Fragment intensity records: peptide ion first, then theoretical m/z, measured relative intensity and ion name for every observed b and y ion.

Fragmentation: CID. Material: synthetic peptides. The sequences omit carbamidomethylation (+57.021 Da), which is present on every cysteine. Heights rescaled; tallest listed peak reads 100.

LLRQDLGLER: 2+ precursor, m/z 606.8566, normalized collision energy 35
175.12   3 (y1), 227.18   2 (b2), 294.18   1 (y5++), 304.16   1 (y2), 370.23   1 (b6++), 383.28   9 (b3)
398.74   1 (b7++), 415.72   1 (y7++), 417.25   1 (y3), 474.27   6 (y4), 493.77   5 (y8++), 511.34   3 (b4)
519.80   1 (b9++), 550.31   2 (y9++), 587.35   100 (y5), 626.36   87 (b5), 702.38   6 (y6), 739.45   5 (b6)
796.47   5 (b7), 830.44   12 (y7), 909.55   10 (b8), 986.54   1 (y8), 1038.59   21 (b9)

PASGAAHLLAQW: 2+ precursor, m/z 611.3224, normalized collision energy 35
205.10   5 (y1), 256.13   2 (b3), 296.65   2 (b7++), 313.15   2 (b4), 333.16   9 (y2), 353.19   5 (b8++)
384.19   2 (b5), 384.21   2 (y6++), 404.19   9 (y3), 409.73   8 (b9++), 445.25   12 (b10++), 455.22   3 (b6)
455.25   3 (y8++), 483.76   1 (y9++), 509.28   100 (b11++), 517.28   4 (y4), 527.28   1 (y10++), 562.80   1 (y11++)
592.28   7 (b7), 630.36   4 (y5), 705.37   16 (b8), 767.42   5 (y6), 818.45   51 (b9), 838.46   4 (y7)
889.49   41 (b10), 909.49   1 (y8), 966.52   3 (y9), 1017.55   28 (b11), 1053.55   12 (y10), 1124.58   2 (y11)

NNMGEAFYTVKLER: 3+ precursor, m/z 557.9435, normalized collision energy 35
175.12   1 (y1), 209.13   1 (y3++), 229.09   18 (b2), 273.17   1 (y4++), 304.16   1 (y2), 360.13   17 (b3)
373.23   3 (y6++), 417.16   3 (b4), 417.25   3 (y3), 454.76   6 (y7++), 528.30   11 (y8++), 545.34   5 (y4)
546.20   40 (b5), 563.82   12 (y9++), 617.23   1 (b6), 628.29   9 (b11++), 628.34   9 (y10++), 644.41   2 (y5)
656.85   79 (y11++), 722.37   100 (y12++), 745.46   2 (y6), 749.36   1 (b13++), 764.30   2 (b7), 779.39   4 (y13++)
908.52   2 (y7), 927.37   1 (b8), 1028.41   1 (b9), 1055.59   1 (y8), 1126.63   1 (y9), 1127.48   1 (b10)

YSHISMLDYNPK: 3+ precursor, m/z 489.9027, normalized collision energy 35
147.11   1 (y1), 244.17   3 (y2), 251.10   2 (b2), 251.13   2 (b4++), 261.14   1 (y4++), 294.64   2 (b5++)
318.65   9 (y5++), 358.21   5 (y3), 360.16   8 (b6++), 375.20   28 (y6++), 388.16   2 (b3), 416.70   28 (b7++)
440.72   7 (y7++), 474.22   30 (b8++), 484.23   5 (y8++), 501.25   3 (b4), 521.27   33 (y4), 540.77   1 (y9++)
588.28   6 (b5), 609.30   2 (y10++), 612.77   1 (b10++), 636.30   100 (y5), 652.82   3 (y11++), 661.30   1 (b11++)
719.32   28 (b6), 749.38   23 (y6), 832.40   6 (b7), 880.42   2 (y7), 947.43   1 (b8), 967.46   1 (y8)
1080.54   1 (y9), 1110.49   1 (b9), 1224.54   1 (b10)

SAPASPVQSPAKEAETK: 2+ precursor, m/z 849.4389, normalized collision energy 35
248.16   2 (y2), 256.13   1 (b3), 327.17   1 (b4), 377.20   1 (y3), 414.20   1 (b5), 437.24   1 (y8++)
448.24   3 (y4), 511.25   1 (b6), 561.30   1 (b12++), 577.28   1 (y5), 594.32   1 (y11++), 610.32   1 (b7)
625.82   1 (b13++), 642.84   21 (y12++), 661.34   1 (b14++), 686.36   13 (y13++), 705.38   2 (y6), 721.88   2 (y14++)
725.86   1 (b15++), 738.38   2 (b8), 770.40   100 (y15++), 776.39   3 (b16++), 776.41   3 (y7), 805.92   3 (y16++)
825.41   3 (b9), 873.47   8 (y8), 922.46   1 (b10), 960.50   9 (y9), 993.50   1 (b11), 1088.56   4 (y10)
1121.59   1 (b12), 1187.63   2 (y11), 1250.64   2 (b13), 1284.68   21 (y12), 1321.67   2 (b14), 1371.71   3 (y13)
1442.75   2 (y14), 1450.72   7 (b15), 1539.80   1 (y15), 1551.76   1 (b16)

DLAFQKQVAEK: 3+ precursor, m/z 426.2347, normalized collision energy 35
147.11   1 (y1), 174.10   1 (y3++), 229.12   16 (b2), 276.16   1 (y2), 287.66   1 (y5++), 300.16   4 (b3)
347.19   7 (y3), 351.71   2 (y6++), 352.19   2 (b6++), 415.74   6 (y7++), 416.22   6 (b7++), 446.26   3 (y4)
447.22   2 (b4), 465.76   2 (b8++), 489.27   11 (y8++), 524.79   100 (y9++), 565.80   3 (b10++), 574.32   3 (y5)
575.28   2 (b5), 581.33   1 (y10++), 702.41   1 (y6), 703.38   1 (b6), 831.44   1 (b7), 930.50   1 (b8)

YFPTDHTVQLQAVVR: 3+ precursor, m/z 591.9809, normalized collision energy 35
175.12   1 (y1), 187.13   1 (y3++), 222.65   1 (y4++), 274.19   1 (y2), 311.14   8 (b2), 343.22   1 (y6++)
373.26   1 (y3), 381.17   1 (b6++), 407.25   1 (y7++), 408.19   1 (b3), 431.69   1 (b7++), 444.29   3 (y4)
456.78   1 (y8++), 481.22   1 (b8++), 507.31   1 (y9++), 509.24   1 (b4), 545.25   1 (b9++), 572.35   3 (y5)
601.80   1 (b10++), 624.27   1 (b5), 633.35   1 (y11++), 665.82   2 (b11++), 683.88   1 (y12++), 685.44   1 (y6)
701.34   3 (b12++), 732.40   100 (y13++), 750.88   1 (b13++), 761.33   1 (b6), 800.41   1 (b14++), 805.94   1 (y14++)
813.49   1 (y7), 862.37   1 (b7), 912.56   1 (y8), 961.44   1 (b8), 1013.61   1 (y9), 1089.50   1 (b9)
1202.58   1 (b10)